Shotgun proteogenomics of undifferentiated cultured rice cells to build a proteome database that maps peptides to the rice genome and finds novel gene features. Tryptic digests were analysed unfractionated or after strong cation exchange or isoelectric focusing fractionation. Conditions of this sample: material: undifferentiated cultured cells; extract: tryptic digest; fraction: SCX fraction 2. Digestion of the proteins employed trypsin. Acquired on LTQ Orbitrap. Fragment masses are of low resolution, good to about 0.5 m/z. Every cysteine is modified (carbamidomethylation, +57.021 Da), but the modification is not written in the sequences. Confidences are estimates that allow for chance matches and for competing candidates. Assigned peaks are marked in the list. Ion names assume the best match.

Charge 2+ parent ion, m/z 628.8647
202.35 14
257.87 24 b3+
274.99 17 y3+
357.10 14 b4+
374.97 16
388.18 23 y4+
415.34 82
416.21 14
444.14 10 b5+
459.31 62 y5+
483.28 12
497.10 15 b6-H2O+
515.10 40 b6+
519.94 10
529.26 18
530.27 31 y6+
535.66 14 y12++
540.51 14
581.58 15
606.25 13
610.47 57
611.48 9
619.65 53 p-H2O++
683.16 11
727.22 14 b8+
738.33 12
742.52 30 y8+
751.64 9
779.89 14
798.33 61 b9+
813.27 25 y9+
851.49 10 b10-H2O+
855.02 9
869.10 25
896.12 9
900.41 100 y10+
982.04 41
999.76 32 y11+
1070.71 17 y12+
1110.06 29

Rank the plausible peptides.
{"DAAVSAIVAALGAK": "99%"}